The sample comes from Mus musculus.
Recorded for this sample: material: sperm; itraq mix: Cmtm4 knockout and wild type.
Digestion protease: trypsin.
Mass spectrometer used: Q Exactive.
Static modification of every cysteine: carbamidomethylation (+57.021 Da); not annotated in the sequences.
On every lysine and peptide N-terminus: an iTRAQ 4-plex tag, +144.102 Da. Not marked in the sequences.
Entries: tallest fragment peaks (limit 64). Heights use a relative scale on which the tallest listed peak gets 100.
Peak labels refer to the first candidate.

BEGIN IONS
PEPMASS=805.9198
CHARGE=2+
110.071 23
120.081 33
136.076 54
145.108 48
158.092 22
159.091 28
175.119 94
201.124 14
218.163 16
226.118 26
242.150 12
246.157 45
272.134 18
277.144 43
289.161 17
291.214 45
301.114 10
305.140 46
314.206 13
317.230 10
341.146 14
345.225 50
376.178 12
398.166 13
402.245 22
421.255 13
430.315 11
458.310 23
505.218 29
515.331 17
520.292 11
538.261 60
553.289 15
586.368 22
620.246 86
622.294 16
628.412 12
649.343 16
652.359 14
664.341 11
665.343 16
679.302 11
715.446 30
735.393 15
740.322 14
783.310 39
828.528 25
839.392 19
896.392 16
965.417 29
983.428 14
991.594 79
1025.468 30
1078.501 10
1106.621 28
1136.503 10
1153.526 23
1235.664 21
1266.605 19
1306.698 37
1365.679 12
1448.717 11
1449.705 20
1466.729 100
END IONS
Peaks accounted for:
y1: 175.12
y4: 538.26
y6: 740.32
y7: 839.39
y8: 1025.47
y9: 1153.53
y10: 1266.61
y11: 1365.68
b1: 246.16
b2: 345.23
b3: 458.31
b4: 586.37
y1-NH3: 158.09
y9-NH3: 1136.50
a1: 218.16
a2: 317.23
a3: 430.32
F immonium: 120.08
W immonium: 159.09
tag ion: 145.11
Proposed sequence: TVIQWVSDFSER, very high
Modified residues: only the fixed ones
Molecular formula: C70[13C]3H111N18[15N]O22
Calculated monoisotopic mass: 1609.8222 Da
Precursor mass error: +1.8 ppm
Matched intensity: 34%
Bonds covered: 8 of 11
From protein: Cytoplasmic dynein 1 heavy chain 1 (Dync1h1, Q9JHU4)
Measured neutral mass: 1609.825 Da